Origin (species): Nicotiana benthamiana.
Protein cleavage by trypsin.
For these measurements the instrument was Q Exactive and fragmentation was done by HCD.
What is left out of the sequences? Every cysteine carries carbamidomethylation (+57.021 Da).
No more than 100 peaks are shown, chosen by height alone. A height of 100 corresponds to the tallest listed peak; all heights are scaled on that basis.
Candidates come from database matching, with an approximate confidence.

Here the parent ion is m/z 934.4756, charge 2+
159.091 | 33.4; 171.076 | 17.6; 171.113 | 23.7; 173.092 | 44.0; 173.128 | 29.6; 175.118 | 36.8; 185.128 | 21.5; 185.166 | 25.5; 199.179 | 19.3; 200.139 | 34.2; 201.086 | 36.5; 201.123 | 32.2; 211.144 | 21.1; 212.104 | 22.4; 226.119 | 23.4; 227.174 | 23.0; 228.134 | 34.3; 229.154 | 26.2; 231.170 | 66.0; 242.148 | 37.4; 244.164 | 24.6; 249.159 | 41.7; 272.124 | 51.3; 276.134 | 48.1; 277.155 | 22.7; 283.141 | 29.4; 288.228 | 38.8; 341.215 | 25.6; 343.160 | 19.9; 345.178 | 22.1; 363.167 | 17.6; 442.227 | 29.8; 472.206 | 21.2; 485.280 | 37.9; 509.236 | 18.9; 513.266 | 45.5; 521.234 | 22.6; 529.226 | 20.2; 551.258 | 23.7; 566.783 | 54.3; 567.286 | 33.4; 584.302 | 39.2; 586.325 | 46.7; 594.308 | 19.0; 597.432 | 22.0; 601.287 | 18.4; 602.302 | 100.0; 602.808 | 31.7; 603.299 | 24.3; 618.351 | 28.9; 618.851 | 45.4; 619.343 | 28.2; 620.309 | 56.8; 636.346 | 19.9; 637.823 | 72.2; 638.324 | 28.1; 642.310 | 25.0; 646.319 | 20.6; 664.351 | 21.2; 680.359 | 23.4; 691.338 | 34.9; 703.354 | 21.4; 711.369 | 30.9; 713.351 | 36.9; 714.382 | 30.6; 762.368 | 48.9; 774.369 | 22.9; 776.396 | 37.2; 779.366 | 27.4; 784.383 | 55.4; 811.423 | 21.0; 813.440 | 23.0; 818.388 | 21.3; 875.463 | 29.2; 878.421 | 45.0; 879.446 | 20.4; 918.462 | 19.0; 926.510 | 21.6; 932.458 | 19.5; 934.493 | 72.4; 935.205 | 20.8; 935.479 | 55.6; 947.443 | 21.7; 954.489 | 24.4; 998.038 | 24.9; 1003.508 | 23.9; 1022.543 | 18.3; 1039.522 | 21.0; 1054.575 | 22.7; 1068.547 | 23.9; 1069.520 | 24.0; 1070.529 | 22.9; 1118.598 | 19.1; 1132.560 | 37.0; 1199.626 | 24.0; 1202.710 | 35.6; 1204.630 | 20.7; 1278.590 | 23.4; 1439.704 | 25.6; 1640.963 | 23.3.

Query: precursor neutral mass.
First m/z − 1.00728, then × 2: 1866.937 Da.

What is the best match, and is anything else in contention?
#1 FQSSAVAALQEAAEAYLV (confident)

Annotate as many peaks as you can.
231.170: y_2
276.134: b_2
363.167: b_3
521.234: b_5
594.308: y_5
602.302: b_6-18
620.309: b_6
691.338: b_7
762.368: b_8
875.463: b_9
1003.508: b_10
1132.560: b_11